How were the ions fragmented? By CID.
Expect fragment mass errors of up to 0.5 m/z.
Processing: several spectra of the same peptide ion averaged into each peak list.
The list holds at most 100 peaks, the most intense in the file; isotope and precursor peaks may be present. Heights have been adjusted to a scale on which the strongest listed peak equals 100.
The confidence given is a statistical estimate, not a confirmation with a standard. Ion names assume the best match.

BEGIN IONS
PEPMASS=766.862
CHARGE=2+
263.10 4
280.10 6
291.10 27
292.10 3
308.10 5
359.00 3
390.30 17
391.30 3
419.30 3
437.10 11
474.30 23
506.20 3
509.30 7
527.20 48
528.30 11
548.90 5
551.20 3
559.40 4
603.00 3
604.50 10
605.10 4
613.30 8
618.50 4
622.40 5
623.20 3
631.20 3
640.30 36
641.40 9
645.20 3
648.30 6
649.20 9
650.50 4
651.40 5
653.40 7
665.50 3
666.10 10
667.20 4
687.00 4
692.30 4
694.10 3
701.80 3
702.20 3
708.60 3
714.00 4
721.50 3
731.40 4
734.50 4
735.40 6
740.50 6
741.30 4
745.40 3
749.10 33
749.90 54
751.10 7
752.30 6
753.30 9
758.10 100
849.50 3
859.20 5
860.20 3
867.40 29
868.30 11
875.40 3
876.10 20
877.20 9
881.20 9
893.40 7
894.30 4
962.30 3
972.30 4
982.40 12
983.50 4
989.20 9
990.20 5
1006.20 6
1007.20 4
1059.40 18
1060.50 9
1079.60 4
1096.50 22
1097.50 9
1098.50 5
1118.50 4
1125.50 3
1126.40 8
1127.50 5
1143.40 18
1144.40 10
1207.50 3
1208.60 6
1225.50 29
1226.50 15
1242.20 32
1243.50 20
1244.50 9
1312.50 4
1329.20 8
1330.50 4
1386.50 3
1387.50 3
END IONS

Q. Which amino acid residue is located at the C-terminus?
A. Residue: lysine (K).

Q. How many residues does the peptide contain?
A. Residue count: 13.

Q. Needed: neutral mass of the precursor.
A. It comes to 1531.709 Da, via (m/z − 1.00728) × 2.

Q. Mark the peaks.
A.
291.10,y3 +SGK
390.30,y4 +V
527.20,y5 +H
640.30,y6 +I
753.30,y7 +I
867.40,y8 +N
982.40,y9 +D
1096.50,y10 +N
1225.50,y11 +E
613.30,y11^2+
308.10,b2 +C(cam)F
437.10,b3 +E
551.20,b4 +N
666.10,b5 +D
893.40,b7 +NI
1143.40,b9 +IH
1386.50,b12 +VSG
735.40,y7-H2O
849.50,y8-H2O
1207.50,y11-H2O
1208.60,y11-NH3
649.20,b5-NH3
1126.40,b9-NH3
1312.50,b11-NH3
280.10,a2
758.10,precursor-H2O^2+
391.30,y4 isotope
528.30,y5 isotope
641.40,y6 isotope
667.20,b5 isotope
868.30,y8 isotope
894.30,b7 isotope
983.50,y9 isotope
1097.50,y10 isotope
1127.50,b9-NH3 isotope
1144.40,b9 isotope
1226.50,y11 isotope
1387.50,b12 isotope

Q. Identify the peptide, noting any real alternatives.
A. C(cam)FENDNIIHVSGK [almost certain]

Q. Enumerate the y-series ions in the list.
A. y3, y4, y5, y6, y7, y8, y9, y10 and y11.

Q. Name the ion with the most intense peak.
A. m/z 758.10 is precursor-H2O^2+: the whole peptide after loss of water.

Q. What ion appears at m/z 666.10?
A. The ion b5 gives the peak at m/z 666.10; it corresponds to the first 5 residues (CFEND), charge 1+.